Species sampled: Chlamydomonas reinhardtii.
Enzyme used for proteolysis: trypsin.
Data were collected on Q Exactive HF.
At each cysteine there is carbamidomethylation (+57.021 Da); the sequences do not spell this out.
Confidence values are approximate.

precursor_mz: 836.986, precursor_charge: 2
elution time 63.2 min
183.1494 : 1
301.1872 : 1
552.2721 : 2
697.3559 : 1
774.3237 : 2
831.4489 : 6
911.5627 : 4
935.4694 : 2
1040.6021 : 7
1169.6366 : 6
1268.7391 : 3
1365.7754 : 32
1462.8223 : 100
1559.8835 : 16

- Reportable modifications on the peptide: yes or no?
  No, nothing to report.

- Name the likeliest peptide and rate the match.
  LPPPVEESQVLPVLR
Est. probability: 0.99

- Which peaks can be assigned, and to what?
  y8 911.5627
y9 1040.6021
y10 1169.6366
y11 1268.7391
y12 1365.7754
y13 1462.8223
y14 1559.8835
a2 183.1494